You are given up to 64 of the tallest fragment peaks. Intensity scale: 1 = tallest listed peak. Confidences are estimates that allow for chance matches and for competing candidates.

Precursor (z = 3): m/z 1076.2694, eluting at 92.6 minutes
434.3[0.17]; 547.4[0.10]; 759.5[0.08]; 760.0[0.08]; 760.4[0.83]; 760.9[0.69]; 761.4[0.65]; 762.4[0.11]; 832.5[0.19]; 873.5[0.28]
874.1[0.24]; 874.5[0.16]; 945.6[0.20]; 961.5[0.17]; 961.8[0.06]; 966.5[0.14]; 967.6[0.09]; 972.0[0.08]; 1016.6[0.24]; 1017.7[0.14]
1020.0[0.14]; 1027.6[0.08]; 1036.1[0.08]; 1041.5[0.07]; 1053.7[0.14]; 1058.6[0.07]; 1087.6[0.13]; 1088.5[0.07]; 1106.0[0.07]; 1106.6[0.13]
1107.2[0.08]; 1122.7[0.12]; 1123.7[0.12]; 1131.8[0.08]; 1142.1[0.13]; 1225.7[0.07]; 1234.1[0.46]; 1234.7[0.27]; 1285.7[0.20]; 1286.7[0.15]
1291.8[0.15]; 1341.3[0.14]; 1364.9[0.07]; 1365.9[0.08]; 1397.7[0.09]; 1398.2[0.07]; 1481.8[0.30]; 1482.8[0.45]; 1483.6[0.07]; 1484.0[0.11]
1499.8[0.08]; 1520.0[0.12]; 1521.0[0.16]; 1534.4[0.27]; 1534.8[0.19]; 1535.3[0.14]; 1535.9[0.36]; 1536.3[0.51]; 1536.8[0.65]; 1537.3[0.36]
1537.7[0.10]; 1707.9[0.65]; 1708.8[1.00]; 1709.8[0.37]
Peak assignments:
y10 966.5
y12 1122.7
y13 1285.7
y15 1481.8
y17 1707.9
y19 2+ 1106.6
y20 2+ 1142.1
y22 2+ 1234.1
y25 2+ 1397.7
b1 434.3
b2 547.4
b5 832.5
b6 945.6
b7 1016.6
b8 1087.6
b9 1520.0
b9 2+ 760.9
b11 2+ 873.5
b13 2+ 972.0
y10 isotope 967.6
b7 isotope 1017.7
b8 isotope 1088.5
y13 isotope 1286.7
Best candidate: (+304.21)-EIVDALAAK(+304.21)PEPVYGVSTGFGALASR
Reliability: 0.99
PTMs: a TMTpro tag on the N-terminus and a TMTpro tag on K9
Monoisotopic mass: 3225.7895 Da
Precursor mass error: -1.0 ppm
Cleavages seen: 12 of 25
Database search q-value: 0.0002
Observed mass: 3225.786 Da
Order not shown by the fragments: V3-D4, P10-E11, P12-V13, G15-V16, S17-R26

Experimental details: The sample was prepared from Streptomyces formicae. Recorded for this sample: material: whole-cell biomass; medium: SFM agar; time: 5 days growth. Protease for the digest: trypsin. Data were collected with CID fragmentation on Orbitrap Eclipse. The fragment scans are low resolution (about ±0.5 m/z).